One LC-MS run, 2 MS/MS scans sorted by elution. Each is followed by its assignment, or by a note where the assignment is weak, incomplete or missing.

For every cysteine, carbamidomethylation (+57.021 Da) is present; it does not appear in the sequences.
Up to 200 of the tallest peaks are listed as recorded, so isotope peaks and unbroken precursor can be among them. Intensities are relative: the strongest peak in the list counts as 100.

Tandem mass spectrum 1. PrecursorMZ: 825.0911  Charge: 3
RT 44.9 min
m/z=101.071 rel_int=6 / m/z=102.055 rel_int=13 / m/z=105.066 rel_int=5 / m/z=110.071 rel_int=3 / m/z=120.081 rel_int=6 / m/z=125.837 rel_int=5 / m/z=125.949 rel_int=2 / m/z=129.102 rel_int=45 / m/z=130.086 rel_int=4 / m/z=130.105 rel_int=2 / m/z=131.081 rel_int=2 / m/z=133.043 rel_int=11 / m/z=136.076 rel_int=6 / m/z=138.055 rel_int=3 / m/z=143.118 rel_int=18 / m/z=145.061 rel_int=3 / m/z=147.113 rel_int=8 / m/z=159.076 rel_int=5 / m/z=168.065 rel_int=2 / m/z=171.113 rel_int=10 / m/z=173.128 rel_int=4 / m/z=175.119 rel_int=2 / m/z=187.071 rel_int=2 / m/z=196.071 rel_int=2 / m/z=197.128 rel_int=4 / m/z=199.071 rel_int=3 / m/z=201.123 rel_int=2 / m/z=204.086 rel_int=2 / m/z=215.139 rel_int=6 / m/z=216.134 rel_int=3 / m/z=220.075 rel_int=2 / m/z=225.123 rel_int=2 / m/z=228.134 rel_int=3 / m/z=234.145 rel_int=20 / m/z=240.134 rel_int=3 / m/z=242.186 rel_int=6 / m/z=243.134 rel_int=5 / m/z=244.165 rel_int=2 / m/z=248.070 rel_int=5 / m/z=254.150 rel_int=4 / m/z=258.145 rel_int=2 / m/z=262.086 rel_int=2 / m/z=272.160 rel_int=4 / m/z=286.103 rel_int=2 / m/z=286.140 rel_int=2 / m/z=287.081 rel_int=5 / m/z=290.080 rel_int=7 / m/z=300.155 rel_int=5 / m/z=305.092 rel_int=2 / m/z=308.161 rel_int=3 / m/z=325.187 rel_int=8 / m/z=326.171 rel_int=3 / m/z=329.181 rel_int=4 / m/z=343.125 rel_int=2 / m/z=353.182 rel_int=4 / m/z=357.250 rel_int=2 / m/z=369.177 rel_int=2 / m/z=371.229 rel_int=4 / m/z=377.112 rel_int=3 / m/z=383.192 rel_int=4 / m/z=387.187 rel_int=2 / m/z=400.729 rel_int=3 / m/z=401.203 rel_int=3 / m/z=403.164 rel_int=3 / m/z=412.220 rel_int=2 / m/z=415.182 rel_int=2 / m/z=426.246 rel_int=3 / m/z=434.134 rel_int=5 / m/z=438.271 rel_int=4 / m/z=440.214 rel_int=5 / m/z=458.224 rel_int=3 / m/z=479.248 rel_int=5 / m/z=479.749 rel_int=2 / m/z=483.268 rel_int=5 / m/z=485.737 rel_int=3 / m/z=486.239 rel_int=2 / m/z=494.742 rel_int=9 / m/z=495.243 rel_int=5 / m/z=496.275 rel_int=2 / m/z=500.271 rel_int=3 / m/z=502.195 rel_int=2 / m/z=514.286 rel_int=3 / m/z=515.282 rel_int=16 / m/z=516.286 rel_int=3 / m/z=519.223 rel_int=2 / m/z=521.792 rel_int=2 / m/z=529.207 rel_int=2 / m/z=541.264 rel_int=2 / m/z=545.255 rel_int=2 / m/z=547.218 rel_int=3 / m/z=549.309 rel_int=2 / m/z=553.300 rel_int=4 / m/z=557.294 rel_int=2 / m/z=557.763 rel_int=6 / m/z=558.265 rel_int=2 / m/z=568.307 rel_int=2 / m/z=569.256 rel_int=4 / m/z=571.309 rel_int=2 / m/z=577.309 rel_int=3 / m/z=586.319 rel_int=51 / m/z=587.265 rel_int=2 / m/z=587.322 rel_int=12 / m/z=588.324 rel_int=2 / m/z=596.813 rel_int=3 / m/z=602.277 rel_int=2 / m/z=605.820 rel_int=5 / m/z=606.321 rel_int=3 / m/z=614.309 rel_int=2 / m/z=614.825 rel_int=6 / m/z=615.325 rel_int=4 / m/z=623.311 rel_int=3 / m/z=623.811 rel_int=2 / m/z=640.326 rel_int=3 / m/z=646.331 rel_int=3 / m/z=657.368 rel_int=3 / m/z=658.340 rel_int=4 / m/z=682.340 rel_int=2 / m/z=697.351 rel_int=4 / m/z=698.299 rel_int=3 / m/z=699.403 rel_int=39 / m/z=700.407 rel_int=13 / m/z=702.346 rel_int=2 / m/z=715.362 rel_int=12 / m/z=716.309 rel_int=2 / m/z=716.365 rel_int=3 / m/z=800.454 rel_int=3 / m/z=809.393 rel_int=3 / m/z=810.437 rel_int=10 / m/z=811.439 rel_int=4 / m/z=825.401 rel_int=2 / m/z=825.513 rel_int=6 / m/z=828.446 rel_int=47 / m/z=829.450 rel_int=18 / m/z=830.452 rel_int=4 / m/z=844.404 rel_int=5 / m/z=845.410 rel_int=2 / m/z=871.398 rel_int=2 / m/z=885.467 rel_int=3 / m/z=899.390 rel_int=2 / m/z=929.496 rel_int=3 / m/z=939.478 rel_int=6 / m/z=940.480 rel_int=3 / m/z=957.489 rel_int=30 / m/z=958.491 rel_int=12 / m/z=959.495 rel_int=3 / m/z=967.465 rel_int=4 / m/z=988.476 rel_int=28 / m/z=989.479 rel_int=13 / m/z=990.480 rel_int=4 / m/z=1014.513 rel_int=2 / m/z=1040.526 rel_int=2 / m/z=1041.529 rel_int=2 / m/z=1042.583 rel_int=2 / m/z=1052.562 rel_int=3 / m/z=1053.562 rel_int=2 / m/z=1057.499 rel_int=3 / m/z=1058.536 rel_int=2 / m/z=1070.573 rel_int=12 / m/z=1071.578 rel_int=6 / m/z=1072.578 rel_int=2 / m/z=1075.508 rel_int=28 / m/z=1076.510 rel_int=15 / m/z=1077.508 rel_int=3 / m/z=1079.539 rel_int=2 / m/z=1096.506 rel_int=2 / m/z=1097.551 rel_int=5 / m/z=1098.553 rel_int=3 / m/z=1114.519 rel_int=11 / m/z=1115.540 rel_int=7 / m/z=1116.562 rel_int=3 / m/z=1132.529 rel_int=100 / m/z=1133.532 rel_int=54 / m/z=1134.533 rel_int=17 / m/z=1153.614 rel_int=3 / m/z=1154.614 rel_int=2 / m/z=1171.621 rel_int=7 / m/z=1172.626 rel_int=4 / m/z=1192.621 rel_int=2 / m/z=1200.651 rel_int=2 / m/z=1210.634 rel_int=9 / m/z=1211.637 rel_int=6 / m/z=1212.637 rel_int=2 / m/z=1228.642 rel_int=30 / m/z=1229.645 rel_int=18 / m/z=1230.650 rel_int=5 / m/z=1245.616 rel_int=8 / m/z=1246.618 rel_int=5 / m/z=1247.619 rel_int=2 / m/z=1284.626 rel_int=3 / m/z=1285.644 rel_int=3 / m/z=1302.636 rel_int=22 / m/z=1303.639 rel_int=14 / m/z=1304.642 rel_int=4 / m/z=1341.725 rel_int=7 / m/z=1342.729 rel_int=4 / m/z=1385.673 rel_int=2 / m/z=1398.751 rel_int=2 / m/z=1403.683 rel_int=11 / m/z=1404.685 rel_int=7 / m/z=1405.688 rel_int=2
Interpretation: IKEEGTGIELTGIGSCEIAN[Ammonia-loss]ALSK, more likely than not
Explained peaks: E immonium at 102.055; y1-H2O at 129.102; y1-NH3 at 130.086; y1-H2O+i at 130.105; int GT-CO at 131.081; C(cam) immonium at 133.043; int GI-CO at 143.118; int GS at 145.061; y1 at 147.113; int GT at 159.076; int GI at 171.113; int EG at 187.071; int LT-H2O at 197.128; y4-NH3(2+) at 201.123; int LT at 215.139; y2-H2O at 216.134; int SC-CO at 220.075; int IE-H2O at 225.123; int GIG at 228.134; y2 at 234.145; b2 at 242.186; int IE at 243.134; int SC at 248.070; int TGI-H2O at 254.150; y5(2+) at 258.145; int CE-CO at 262.086; int TGI at 272.160; int GSC-H2O at 287.081; int CE at 290.080; int GIE at 300.155; int GSC at 305.092; int GTGI at 329.181; int IAN[Ammonia-loss]A at 353.182; int N[Ammonia-loss]ALS at 369.177; b3 at 371.229; int SCE at 377.112; int KEE at 387.187; int TGIE at 401.203; int CEI at 403.164; int GSCE at 434.134; b9(2+) at 479.248; b9(2+)+i at 479.749; y9-H2O(2+) at 485.737; y9-H2O(2+)+i at 486.239; y9(2+) at 494.742; y9(2+)+i at 495.243; b4 at 500.271; y5 at 515.282; y5+i at 516.286; b5 at 557.294; y11-H2O(2+) at 557.763; y11-H2O(2+)+i at 558.265; y6-H2O at 568.307; b11-H2O(2+) at 577.309; y6 at 586.319; y6+i at 587.322; y6+2i at 588.324; b12-H2O(2+) at 605.820; b12-H2O(2+)+i at 606.321; y12-H2O(2+) at 614.309; b12(2+) at 614.825; b12(2+)+i at 615.325; y12(2+) at 623.311; y12(2+)+i at 623.811; b6-H2O at 640.326; b6 at 658.340; b7-H2O at 697.351; y7 at 699.403; y7+i at 700.407; y14(2+) at 702.346; b7 at 715.362; b7+i at 716.365; a8 at 800.454; b8-H2O at 810.437; b8-H2O+i at 811.439; b8 at 828.446; b8+i at 829.450; b8+2i at 830.452; a9 at 929.496; b9-H2O at 939.478; b9-H2O+i at 940.480; b9 at 957.489; b9+i at 958.491; b9+2i at 959.495; y9 at 988.476; y9+i at 989.479; y9+2i at 990.480; a10 at 1042.583; b10-H2O at 1052.562; b10-H2O+i at 1053.562; y10-H2O at 1057.499; b10 at 1070.573; b10+i at 1071.578; b10+2i at 1072.578; y10 at 1075.508; y10+i at 1076.510; y10+2i at 1077.508; y11-H2O at 1114.519; y11 at 1132.529; y11+i at 1133.532; y11+2i at 1134.533; b11-H2O at 1153.614; b11-H2O+i at 1154.614; b11 at 1171.621; b11+i at 1172.626; a12 at 1200.651; b12-H2O at 1210.634; b12-H2O+i at 1211.637; b12-H2O+2i at 1212.637; b12 at 1228.642; b12+i at 1229.645; b12+2i at 1230.650; y12 at 1245.616; y12+i at 1246.618; y12+2i at 1247.619; y13-H2O at 1284.626; y13 at 1302.636; y13+i at 1303.639; y13+2i at 1304.642; b13 at 1341.725; b13+i at 1342.729; y14-H2O at 1385.673; b14 at 1398.751; y14 at 1403.683; y14+i at 1404.685; y14+2i at 1405.688

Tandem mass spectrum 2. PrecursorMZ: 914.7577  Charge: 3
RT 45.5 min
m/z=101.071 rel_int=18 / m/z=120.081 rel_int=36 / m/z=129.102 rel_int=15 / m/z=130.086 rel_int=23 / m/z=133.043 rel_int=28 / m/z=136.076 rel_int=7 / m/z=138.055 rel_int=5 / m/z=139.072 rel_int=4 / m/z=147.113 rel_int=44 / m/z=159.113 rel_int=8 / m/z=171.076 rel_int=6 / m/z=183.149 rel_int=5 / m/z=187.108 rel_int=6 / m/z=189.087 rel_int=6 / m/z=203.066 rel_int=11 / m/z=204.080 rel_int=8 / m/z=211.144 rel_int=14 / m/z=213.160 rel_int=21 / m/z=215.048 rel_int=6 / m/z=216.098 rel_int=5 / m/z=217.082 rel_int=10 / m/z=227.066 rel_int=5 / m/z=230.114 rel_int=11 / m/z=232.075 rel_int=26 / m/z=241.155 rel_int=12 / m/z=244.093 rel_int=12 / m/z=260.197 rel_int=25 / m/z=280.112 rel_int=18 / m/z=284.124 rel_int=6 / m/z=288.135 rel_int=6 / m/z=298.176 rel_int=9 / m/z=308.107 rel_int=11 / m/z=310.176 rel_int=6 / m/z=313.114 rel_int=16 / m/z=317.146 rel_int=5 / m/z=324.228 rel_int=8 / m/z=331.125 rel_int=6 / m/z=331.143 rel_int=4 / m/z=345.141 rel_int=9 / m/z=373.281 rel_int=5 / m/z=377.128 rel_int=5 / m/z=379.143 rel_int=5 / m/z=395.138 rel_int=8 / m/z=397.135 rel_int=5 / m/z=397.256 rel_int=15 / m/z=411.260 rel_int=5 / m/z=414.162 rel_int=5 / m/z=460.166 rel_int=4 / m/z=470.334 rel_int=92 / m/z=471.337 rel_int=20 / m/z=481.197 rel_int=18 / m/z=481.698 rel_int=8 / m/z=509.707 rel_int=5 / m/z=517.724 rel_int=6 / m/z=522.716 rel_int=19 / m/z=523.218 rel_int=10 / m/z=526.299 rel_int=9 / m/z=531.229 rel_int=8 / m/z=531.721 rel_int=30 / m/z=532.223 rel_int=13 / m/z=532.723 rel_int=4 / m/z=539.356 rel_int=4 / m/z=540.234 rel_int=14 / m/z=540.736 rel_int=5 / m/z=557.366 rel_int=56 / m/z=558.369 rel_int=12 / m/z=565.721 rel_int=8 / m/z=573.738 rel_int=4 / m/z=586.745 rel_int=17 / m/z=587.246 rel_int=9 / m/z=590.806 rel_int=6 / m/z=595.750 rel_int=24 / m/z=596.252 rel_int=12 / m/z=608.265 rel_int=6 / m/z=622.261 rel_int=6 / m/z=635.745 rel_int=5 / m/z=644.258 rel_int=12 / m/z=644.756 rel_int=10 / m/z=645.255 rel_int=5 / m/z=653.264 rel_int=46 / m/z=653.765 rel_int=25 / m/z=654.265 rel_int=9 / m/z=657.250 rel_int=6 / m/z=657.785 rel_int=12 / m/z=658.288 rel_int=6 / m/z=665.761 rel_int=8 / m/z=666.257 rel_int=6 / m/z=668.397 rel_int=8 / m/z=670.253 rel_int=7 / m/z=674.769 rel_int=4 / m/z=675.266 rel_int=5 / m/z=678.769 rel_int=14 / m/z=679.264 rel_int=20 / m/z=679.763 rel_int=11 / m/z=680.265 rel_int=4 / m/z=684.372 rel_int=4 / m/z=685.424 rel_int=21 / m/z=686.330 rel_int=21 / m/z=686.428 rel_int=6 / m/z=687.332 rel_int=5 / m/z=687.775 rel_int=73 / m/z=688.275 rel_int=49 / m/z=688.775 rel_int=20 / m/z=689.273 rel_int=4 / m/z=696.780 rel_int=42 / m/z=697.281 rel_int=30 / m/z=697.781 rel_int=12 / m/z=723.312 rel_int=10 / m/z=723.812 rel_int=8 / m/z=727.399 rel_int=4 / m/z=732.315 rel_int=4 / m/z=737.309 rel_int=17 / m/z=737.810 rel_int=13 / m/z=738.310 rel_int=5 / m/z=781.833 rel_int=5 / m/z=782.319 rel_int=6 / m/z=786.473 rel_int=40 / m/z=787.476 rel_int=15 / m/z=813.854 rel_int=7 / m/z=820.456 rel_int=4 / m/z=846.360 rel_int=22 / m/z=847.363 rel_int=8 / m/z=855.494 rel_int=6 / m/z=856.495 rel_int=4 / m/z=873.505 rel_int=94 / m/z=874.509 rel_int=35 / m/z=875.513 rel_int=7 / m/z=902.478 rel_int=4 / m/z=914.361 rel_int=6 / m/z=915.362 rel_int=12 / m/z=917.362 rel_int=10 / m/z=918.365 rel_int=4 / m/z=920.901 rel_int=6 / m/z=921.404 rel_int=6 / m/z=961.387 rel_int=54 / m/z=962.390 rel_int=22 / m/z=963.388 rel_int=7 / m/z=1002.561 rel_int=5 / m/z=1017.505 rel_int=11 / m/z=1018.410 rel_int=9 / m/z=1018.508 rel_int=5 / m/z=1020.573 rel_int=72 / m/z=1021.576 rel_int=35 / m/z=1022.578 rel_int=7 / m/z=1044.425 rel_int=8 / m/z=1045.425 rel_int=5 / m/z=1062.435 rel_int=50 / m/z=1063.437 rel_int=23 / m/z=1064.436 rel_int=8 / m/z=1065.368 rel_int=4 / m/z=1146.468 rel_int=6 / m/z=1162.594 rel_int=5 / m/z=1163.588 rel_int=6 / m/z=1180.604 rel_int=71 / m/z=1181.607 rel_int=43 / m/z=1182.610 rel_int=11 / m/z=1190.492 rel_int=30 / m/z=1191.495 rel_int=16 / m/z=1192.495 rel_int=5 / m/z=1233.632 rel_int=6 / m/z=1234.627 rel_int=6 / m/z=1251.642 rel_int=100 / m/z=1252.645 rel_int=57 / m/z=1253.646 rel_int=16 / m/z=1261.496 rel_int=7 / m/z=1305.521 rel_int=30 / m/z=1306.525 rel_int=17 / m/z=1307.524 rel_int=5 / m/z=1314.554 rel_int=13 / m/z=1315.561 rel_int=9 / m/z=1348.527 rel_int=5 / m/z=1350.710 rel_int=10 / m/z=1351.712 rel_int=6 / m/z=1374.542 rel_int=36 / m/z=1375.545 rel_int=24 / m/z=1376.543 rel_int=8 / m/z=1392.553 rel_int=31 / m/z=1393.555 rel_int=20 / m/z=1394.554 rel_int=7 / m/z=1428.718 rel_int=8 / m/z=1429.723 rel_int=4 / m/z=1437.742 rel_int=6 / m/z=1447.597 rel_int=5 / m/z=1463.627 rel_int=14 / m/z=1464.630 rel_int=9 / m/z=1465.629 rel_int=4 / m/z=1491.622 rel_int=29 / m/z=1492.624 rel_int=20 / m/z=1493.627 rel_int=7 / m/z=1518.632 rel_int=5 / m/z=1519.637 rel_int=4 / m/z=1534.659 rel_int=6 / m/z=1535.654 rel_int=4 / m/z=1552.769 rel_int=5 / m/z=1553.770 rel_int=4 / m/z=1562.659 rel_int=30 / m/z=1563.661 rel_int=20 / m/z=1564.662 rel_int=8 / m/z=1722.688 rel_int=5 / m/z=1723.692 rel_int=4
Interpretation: [Delta:H(2)C(2)]-TLRECCDTQDSVACFSTQSPLLK, more likely than not
Explained peaks: Q immonium at 101.071; F immonium at 120.081; y1-H2O at 129.102; y1-NH3 at 130.086; C(cam) immonium at 133.043; y1 at 147.113; int SV-CO at 159.113; int ST-H2O at 171.076; int PL-CO at 183.149; int SV at 187.108; int ST at 189.087; int DS at 203.066; int AC-CO at 204.080; int PL at 211.144; a2 at 213.160; int QS at 216.098; int DT at 217.082; int TQ at 230.114; int AC at 232.075; b2 at 241.155; int QD at 244.093; y2 at 260.197; int CF-CO at 280.112; int SPL at 298.176; int CF at 308.107; int QDS-H2O at 313.114; int STQ at 317.146; int PLL at 324.228; int QDS at 331.125; int VAC at 331.143; int DTQ at 345.141; y3 at 373.281; int CFS-H2O at 377.128; int ACF at 379.143; int CFS at 395.138; b3 at 397.256; int SPLL at 411.260; int DTQD at 460.166; y4 at 470.334; y4+i at 471.337; b7(2+) at 481.197; b7(2+)+i at 481.698; b8-H2O(2+) at 522.716; b8-H2O(2+)+i at 523.218; b4 at 526.299; b8(2+) at 531.721; b8(2+)+i at 532.223; b8(2+)+2i at 532.723; y5-H2O at 539.356; y5 at 557.366; y5+i at 558.369; b9-H2O(2+) at 586.745; b9-H2O(2+)+i at 587.246; y10(2+) at 590.806; b9(2+) at 595.750; b9(2+)+i at 596.252; b10-H2O(2+) at 644.258; b10-H2O(2+)+i at 644.756; b10-H2O(2+)+2i at 645.255; b10(2+) at 653.264; b10(2+)+i at 653.765; b10(2+)+2i at 654.265; y6-NH3 at 668.397; y6 at 685.424; b5 at 686.330; y6+i at 686.428; b5+i at 687.332; b11-H2O(2+) at 687.775; b11-H2O(2+)+i at 688.275; b11-H2O(2+)+2i at 688.775; b11-H2O(2+)+3i at 689.273; b11(2+) at 696.780; b11(2+)+i at 697.281; b11(2+)+2i at 697.781; b12-H2O(2+) at 737.309; b12-H2O(2+)+i at 737.810; b12-H2O(2+)+2i at 738.310; b13(2+) at 781.833; y7 at 786.473; y7+i at 787.476; b6 at 846.360; b6+i at 847.363; y8-H2O at 855.494; y8-H2O+i at 856.495; y8 at 873.505; y8+i at 874.509; y8+2i at 875.513; b7 at 961.387; b7+i at 962.390; b7+2i at 963.388; y9-H2O at 1002.561; y9 at 1020.573; y9+i at 1021.576; y9+2i at 1022.578; b8-H2O at 1044.425; b8-H2O+i at 1045.425; b8 at 1062.435; b8+i at 1063.437; b8+2i at 1064.436; y10-H2O at 1162.594; y10-H2O+i at 1163.588; y10 at 1180.604; y10+i at 1181.607; y10+2i at 1182.610; b9 at 1190.492; b9+i at 1191.495; b9+2i at 1192.495; y11-H2O at 1233.632; y11-H2O+i at 1234.627; y11 at 1251.642; y11+i at 1252.645; y11+2i at 1253.646; b10 at 1305.521; b10+i at 1306.525; b10+2i at 1307.524; y12 at 1350.710; y12+i at 1351.712; b11-H2O at 1374.542; b11-H2O+i at 1375.545; b11-H2O+2i at 1376.543; b11 at 1392.553; b11+i at 1393.555; b11+2i at 1394.554; y13 at 1437.742; a12 at 1463.627; a12+i at 1464.630; a12+2i at 1465.629; b12 at 1491.622; b12+i at 1492.624; b12+2i at 1493.627; a13 at 1534.659; a13+i at 1535.654; y14 at 1552.769; y14+i at 1553.770; b13 at 1562.659; b13+i at 1563.661; b13+2i at 1564.662; b14 at 1722.688; b14+i at 1723.692

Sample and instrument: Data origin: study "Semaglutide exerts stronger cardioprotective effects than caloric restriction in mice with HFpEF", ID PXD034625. Organism of origin: Mus musculus. Sample conditions: material: blood plasma. Digestion protease: trypsin. The method of fragmentation was HCD.